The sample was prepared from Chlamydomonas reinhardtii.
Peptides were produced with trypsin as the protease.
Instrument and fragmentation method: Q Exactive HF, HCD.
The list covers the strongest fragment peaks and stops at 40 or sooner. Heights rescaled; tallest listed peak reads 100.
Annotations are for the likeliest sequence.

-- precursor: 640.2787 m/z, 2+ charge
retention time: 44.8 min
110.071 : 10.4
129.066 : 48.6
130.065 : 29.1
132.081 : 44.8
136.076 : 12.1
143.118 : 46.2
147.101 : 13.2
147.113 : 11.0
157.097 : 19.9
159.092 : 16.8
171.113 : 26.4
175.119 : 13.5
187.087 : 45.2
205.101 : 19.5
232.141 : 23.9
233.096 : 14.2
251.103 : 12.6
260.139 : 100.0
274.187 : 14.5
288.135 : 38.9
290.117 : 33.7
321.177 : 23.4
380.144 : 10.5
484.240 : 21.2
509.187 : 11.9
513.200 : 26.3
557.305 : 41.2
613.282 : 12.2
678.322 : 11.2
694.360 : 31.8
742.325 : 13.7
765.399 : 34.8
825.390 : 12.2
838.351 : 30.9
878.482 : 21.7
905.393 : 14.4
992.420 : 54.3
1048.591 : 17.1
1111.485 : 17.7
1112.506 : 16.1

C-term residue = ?
Lysine, i.e. K.

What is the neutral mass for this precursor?
1278.543 Da, obtained as 2 × (m/z − 1.00728).

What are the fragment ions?
147.113 -> y1 | 321.177 -> y3 | 484.240 -> y4 | 613.282 -> y5 | 742.325 -> y6 | 905.393 -> y7 | 992.420 -> y8 | 288.135 -> b2 | 260.139 -> a2 | 380.144 -> SYE internal | 509.187 -> SYEE internal | 136.076 -> imm. Y | 159.092 -> imm. W

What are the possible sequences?
TWSYEEYSSK, probability 99%
Likely also present: TMGLIAHPGEVR/2 at m/z 640.84, with 175.119 -> y1 | 233.096 -> b2 | 274.187 -> y2 | 290.117 -> b3 | 557.305 -> y5 | 694.360 -> y6 | 765.399 -> y7 | 878.482 -> y8 | 1048.591 -> y10